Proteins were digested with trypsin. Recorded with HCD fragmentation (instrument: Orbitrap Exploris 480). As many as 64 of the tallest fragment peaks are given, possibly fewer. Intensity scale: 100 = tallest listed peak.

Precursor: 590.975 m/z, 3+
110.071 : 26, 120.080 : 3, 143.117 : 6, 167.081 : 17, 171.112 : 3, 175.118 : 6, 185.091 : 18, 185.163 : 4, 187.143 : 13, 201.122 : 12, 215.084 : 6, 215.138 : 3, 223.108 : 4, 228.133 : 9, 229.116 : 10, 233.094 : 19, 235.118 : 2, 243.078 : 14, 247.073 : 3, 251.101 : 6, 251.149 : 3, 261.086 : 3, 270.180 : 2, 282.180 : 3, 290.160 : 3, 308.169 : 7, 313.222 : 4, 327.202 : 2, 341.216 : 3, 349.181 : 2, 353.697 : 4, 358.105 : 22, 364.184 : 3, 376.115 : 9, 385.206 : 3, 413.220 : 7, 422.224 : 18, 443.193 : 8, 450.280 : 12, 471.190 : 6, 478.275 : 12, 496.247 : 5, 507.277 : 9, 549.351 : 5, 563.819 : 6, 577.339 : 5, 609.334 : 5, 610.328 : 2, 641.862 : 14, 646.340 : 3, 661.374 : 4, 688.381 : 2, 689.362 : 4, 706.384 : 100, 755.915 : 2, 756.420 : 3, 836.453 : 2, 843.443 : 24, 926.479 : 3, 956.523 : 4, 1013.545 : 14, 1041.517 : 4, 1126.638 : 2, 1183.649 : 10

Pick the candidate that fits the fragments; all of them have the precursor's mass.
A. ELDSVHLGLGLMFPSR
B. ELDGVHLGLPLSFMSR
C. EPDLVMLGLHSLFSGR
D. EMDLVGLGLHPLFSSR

Option D.

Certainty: very strong
Fragment ions:
175.118 → y1
349.181 → y3
496.247 → y4
609.334 → y5
706.384 → y6
353.697 → y6++
843.443 → y7
422.224 → y7++
956.523 → y8
1013.545 → y9
507.277 → y9++
1126.638 → y10
563.819 → y10++
1183.649 → y11
641.862 → y12++
755.915 → y14++
261.086 → b2
376.115 → b3
689.362 → y6-NH3
413.220 → y7-H2O++
243.078 → b2-H2O
358.105 → b3-H2O
471.190 → b4-H2O
233.094 → a2
143.117 → int GL-CO
171.112 → int GL
201.122 → int DL-CO
228.133 → int GLG
229.116 → int DL
235.118 → int HP
247.073 → int MD
251.149 → int LH
270.180 → int LVG
308.169 → int GLH
327.202 → int VGLG
341.216 → int GLGL
385.206 → int DLVG
110.071 → immonium H
120.080 → immonium F
756.420 → y14++ M+1